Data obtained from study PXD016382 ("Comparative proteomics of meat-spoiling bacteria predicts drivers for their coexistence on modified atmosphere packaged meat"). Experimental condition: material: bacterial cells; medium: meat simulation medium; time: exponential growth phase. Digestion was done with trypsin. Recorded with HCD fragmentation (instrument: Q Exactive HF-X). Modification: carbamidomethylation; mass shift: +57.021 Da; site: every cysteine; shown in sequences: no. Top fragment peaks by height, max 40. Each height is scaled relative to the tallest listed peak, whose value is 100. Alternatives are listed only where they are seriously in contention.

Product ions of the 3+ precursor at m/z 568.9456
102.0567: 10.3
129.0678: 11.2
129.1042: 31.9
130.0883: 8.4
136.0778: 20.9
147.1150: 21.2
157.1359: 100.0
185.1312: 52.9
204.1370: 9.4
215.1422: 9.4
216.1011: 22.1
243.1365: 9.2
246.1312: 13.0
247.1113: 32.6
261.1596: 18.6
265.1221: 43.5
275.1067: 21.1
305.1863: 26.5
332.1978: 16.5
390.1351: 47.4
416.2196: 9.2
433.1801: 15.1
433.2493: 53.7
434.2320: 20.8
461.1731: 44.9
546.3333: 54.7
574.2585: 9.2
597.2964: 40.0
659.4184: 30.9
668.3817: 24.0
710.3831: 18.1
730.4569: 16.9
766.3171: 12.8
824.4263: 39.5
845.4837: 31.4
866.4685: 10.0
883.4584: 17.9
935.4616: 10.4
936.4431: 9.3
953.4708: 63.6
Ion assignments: 147.1150 y1, 883.4584 y8, 216.1011 b2, 416.2196 b4, 130.0883 y1-NH3, 136.0778 imm(Y)
Proposed peptide: TNLSNYEPNMHGSLK (confidence 0.90)
Formula: C72H113N21O25S
Calculated monoisotopic mass: 1703.7937 Da
Precursor error: +12.5 ppm
Explained intensity: 9%
From protein: Quinol oxidase subunit 2 (qoxA, A0A1D2L6J8)
Location: 72-86
Organism: Brochothrix thermosphacta
Neutral mass: 1703.815 Da
Order taken from the database: T1-N2, L3-S4, N5-E7, P8-L14